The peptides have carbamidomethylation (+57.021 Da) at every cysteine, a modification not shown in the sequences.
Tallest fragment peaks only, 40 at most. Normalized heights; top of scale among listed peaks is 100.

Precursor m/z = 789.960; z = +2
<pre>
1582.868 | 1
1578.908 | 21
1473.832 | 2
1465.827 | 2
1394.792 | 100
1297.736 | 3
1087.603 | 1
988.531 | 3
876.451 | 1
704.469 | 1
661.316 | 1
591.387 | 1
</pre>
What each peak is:
- y5, 661.316
- y7, 988.531
- y8, 1087.603
- y10, 1297.736
- y11, 1394.792
- y12, 1465.827
- b6, 591.387
- b7, 704.469
- prec, 1578.908
Best match: LAPPLVIK(hib)EDEIR
Estimated probability: 90%
Calculated mass: 1577.9029 Da
Explained intensity: 97%
Cleavages seen: 7 of 12
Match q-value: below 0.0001
Source protein: Ornithine aminotransferase, mitochondrial (Oat, P29758)
Species: Mus musculus

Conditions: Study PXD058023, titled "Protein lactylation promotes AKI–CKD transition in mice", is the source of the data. The sample derives from Mus musculus. Conditions of this sample: material: kidney. The peptides come from proteins digested with trypsin. MS/MS acquired on timsTOF Pro. Where isotope peaks gave a fragment's charge, it was converted to its singly charged m/z.